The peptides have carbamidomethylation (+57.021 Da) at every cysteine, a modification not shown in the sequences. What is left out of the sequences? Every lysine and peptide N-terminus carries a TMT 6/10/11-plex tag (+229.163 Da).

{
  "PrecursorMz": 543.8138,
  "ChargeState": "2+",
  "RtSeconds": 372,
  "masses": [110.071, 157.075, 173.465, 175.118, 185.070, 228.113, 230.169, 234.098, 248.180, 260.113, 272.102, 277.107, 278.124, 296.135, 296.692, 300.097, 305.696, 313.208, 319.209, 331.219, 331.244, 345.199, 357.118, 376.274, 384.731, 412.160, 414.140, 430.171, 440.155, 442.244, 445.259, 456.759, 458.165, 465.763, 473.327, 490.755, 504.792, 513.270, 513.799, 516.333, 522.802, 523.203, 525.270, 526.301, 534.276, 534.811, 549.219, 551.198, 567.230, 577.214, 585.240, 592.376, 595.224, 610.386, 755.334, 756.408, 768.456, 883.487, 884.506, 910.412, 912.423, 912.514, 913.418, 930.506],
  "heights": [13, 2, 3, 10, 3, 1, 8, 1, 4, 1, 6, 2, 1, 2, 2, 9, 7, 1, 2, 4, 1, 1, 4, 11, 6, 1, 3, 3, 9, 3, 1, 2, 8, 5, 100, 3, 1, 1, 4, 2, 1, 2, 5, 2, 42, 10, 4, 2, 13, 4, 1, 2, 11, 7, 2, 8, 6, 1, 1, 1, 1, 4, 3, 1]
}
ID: TNVPDRR 0.80; something unlisted 0.20
Measured neutral mass: 1085.613 Da
Matched peaks:
175.118	y1
230.169	whole tag
313.208	y2-H2O
331.219	b1
445.259	b2
456.759	b6²⁺
516.333	a3
534.811	prec-H2O²⁺
756.408	b5
912.514	b6

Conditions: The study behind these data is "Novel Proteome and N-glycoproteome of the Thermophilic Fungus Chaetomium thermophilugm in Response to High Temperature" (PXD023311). The sample derives from Thermochaetoides thermophila. The sample: strain: CGMCC 3.17990; material: mycelium; medium: CCM medium; time: 3 days growth; temperature: 30, 50 and 55 °C mixed in one TMT set; fraction: 4. The proteins underwent trypsin digestion. Instrument and fragmentation method: Q Exactive Plus, HCD.